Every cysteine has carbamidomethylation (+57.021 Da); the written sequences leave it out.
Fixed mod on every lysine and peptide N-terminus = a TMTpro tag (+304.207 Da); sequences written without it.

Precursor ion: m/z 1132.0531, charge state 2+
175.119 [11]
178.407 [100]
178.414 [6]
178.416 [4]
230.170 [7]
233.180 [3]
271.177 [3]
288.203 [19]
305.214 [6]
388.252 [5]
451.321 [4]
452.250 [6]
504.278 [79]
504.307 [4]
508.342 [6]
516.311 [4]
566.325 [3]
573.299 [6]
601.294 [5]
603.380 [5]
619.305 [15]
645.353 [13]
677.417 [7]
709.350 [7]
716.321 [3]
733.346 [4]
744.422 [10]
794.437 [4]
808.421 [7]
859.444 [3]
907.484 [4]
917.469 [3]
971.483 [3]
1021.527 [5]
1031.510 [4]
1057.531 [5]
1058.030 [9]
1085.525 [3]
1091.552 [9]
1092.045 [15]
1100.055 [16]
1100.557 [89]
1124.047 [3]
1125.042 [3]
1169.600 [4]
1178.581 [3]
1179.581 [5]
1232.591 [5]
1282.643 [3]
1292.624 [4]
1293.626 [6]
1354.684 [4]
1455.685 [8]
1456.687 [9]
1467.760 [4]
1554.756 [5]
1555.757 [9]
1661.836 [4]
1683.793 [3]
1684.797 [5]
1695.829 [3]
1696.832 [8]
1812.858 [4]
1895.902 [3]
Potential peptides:
1) M[Oxidation]QEVYNFNAINN[Deamidated]SEIR, confident, 99%
Modified residues: oxidation on M1 and deamidation on N12; Monoisotopic mass: 2262.0911 Da; Share of listed intensity explained: 48%; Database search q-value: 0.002; From protein: Leukotriene A-4 hydrolase (LTA4H, P09960); Residues: 521-536; Precursor neutral mass: 2262.092 Da
Assigned peaks:
175.119 [11] (y1+)
178.407 [100] (n/a)
178.414 [6] (n/a)
178.416 [4] (n/a)
230.170 [7] (n/a)
233.180 [3] (n/a)
271.177 [3] (y2-NH3+)
288.203 [19] (y2+)
305.214 [6] (cleaved tag)
388.252 [5] (n/a)
451.321 [4] (n/a)
452.250 [6] (b1+)
504.278 [79] (y4+)
504.307 [4] (n/a)
508.342 [6] (n/a)
516.311 [4] (b2-CH4SO+)
566.325 [3] (n/a)
573.299 [6] (n/a)
601.294 [5] (y5-H2O+)
603.380 [5] (n/a)
619.305 [15] (y5+)
645.353 [13] (b3-CH4SO+)
677.417 [7] (n/a)
709.350 [7] (b3+)
716.321 [3] (y6-NH3+)
733.346 [4] (y6+)
744.422 [10] (b4-CH4SO+)
794.437 [4] (n/a)
808.421 [7] (b4+)
859.444 [3] (n/a)
907.484 [4] (b5-CH4SO+)
917.469 [3] (y8+)
971.483 [3] (b5+)
1021.527 [5] (b6-CH4SO+)
1031.510 [4] (y9+)
1057.531 [5] (a6+)
1058.030 [9] (n/a)
1085.525 [3] (b6+)
1091.552 [9] (n/a)
1092.045 [15] (n/a)
1100.055 [16] (precursor-CH4SO++)
1100.557 [89] (n/a)
1124.047 [3] (n/a)
1125.042 [3] (n/a)
1169.600 [4] (n/a)
1178.581 [3] (y10+)
1179.581 [5] (n/a)
1232.591 [5] (b7+)
1282.643 [3] (b8-CH4SO+)
1292.624 [4] (y11+)
1293.626 [6] (y11+ isotope)
1354.684 [4] (n/a)
1455.685 [8] (y12+)
1456.687 [9] (y12+ isotope)
1467.760 [4] (n/a)
1554.756 [5] (y13+)
1555.757 [9] (y13+ isotope)
1661.836 [4] (n/a)
1683.793 [3] (y14+)
1684.797 [5] (y14+ isotope)
1695.829 [3] (b12-CH4SO+)
1696.832 [8] (n/a)
1812.858 [4] (n/a)
1895.902 [3] (n/a)

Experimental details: Taxonomy: Homo sapiens. Sample details: strain: HCT116; material: cell lysate; extract: soluble fraction after 48-58 °C heat gradient; multiplexed treatments: water control, O-acetyl-ADP-ribose, ADP-ribose, nicotinamide, NAD, AMP (1 mM each). Protein cleavage by trypsin. Mass spectrometer: Orbitrap Fusion Lumos. Fragmentation method: HCD.